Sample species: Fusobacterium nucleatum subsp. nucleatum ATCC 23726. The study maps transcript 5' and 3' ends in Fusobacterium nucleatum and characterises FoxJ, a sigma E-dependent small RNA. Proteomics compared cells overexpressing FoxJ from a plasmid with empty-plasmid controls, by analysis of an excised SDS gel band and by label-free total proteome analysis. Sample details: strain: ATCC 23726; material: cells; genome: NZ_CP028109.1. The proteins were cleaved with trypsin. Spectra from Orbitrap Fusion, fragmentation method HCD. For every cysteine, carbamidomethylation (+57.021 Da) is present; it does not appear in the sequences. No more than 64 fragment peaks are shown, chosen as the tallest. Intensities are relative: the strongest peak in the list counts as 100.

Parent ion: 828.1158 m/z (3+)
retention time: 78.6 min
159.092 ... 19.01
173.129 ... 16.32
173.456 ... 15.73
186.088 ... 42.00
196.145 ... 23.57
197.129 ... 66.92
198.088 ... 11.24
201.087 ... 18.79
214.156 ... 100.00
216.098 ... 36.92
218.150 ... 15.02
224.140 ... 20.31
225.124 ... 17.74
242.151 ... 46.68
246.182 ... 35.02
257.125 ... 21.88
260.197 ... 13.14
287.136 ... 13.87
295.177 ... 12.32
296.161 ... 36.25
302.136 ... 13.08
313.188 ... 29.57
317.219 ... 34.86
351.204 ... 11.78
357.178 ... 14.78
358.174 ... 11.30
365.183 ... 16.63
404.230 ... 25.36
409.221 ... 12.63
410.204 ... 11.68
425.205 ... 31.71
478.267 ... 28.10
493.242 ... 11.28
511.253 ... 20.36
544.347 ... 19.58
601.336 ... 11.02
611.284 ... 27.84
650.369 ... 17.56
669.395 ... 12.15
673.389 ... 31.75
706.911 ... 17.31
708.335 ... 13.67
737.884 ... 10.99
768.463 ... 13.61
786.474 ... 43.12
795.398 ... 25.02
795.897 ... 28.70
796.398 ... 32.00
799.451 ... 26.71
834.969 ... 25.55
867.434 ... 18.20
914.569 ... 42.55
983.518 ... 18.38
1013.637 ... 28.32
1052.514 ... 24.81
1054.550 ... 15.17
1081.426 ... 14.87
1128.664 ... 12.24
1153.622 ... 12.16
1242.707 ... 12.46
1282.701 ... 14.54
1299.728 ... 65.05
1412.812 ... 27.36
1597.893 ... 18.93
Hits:
1. QLANTNTAAGQIGNDVKIENIAVK (prob. 99%)
Chemical formula: C105H180N32O37 | Theoretical neutral mass: 2481.3187 Da | Bond coverage: 15 of 23 | Order taken from the database: Q1-L2, N4-A8, G10-Q11, N20-I21, V23-K24
Ion assignments:
159.092 ... 19.01 [none]
173.129 ... 16.32 [none]
173.456 ... 15.73 [none]
186.088 ... 42.00 [int. AN]
196.145 ... 23.57 [none]
197.129 ... 66.92 [none]
198.088 ... 11.24 [int. NT-H2O]
201.087 ... 18.79 [none]
214.156 ... 100.00 [a2]
216.098 ... 36.92 [int. NT]
218.150 ... 15.02 [none]
224.140 ... 20.31 [b2-H2O]
225.124 ... 17.74 [b2-NH3]
242.151 ... 46.68 [b2]
246.182 ... 35.02 [y2]
257.125 ... 21.88 [int. AGQ]
260.197 ... 13.14 [none]
287.136 ... 13.87 [int. ANT]
295.177 ... 12.32 [b3-H2O]
296.161 ... 36.25 [b3-NH3]
302.136 ... 13.08 [none]
313.188 ... 29.57 [b3]
317.219 ... 34.86 [y3]
351.204 ... 11.78 [none]
357.178 ... 14.78 [int. IEN]
358.174 ... 11.30 [int. NTAA]
365.183 ... 16.63 [none]
404.230 ... 25.36 [none]
409.221 ... 12.63 [b4-H2O]
410.204 ... 11.68 [b4-NH3]
425.205 ... 31.71 [none]
478.267 ... 28.10 [none]
493.242 ... 11.28 [none]
511.253 ... 20.36 [b5-NH3]
544.347 ... 19.58 [y5]
601.336 ... 11.02 [none]
611.284 ... 27.84 [none]
650.369 ... 17.56 [y12++]
669.395 ... 12.15 [none]
673.389 ... 31.75 [y6]
706.911 ... 17.31 [y13++]
708.335 ... 13.67 [none]
737.884 ... 10.99 [none]
768.463 ... 13.61 [y7-H2O]
786.474 ... 43.12 [y7]
795.398 ... 25.02 [none]
795.897 ... 28.70 [none]
796.398 ... 32.00 [b8-H2O]
799.451 ... 26.71 [y15++]
834.969 ... 25.55 [y16++]
867.434 ... 18.20 [b9-H2O]
914.569 ... 42.55 [y8]
983.518 ... 18.38 [none]
1013.637 ... 28.32 [y9]
1052.514 ... 24.81 [b11-H2O]
1054.550 ... 15.17 [none]
1081.426 ... 14.87 [none]
1128.664 ... 12.24 [y10]
1153.622 ... 12.16 [none]
1242.707 ... 12.46 [y11]
1282.701 ... 14.54 [y12-NH3]
1299.728 ... 65.05 [y12]
1412.812 ... 27.36 [y13]
1597.893 ... 18.93 [y15]